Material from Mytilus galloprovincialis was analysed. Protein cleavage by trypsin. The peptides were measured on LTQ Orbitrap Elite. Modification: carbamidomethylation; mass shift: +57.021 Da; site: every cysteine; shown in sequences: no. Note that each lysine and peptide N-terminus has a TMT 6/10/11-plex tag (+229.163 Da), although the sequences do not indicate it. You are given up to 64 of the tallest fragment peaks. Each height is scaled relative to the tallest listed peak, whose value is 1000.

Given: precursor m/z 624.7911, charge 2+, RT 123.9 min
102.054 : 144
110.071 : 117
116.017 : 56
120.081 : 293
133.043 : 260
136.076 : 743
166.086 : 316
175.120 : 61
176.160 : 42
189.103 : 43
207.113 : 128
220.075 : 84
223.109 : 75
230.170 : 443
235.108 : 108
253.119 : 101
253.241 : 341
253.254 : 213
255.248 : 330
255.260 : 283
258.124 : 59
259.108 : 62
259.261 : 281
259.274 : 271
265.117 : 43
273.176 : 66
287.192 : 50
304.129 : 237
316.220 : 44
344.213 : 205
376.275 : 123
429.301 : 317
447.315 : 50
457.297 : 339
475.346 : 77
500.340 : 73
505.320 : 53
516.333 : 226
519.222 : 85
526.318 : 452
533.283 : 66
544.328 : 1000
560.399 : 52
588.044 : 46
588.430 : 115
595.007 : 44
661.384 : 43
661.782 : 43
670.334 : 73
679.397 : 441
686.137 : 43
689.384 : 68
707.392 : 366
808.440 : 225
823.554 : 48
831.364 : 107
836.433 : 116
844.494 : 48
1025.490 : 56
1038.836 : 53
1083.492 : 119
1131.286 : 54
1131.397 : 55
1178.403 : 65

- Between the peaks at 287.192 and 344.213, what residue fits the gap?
  The peaks are 57.021 apart, matching glycine (G) with residue mass 57.021.

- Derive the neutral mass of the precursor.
  It comes to 1247.568 Da, via (m/z − 1.00728) × 2.

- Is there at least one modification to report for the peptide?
  None to report.

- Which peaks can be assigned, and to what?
  166.086: y1, 253.119: y2, 287.192: b1, 344.213: b2, 457.297: b3, 544.328: b4, 707.392: b5, 836.433: b6, 1083.492: b8, 235.108: y2-H2O, 526.318: b4-H2O, 689.384: b5-H2O, 316.220: a2, 429.301: a3, 516.333: a4, 679.397: a5, 808.440: a6, 102.054: immonium E, 120.081: immonium F, 133.043: immonium C(cam), 136.076: immonium Y, 230.170: cleaved tag

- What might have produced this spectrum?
  GGISYECSF (99%)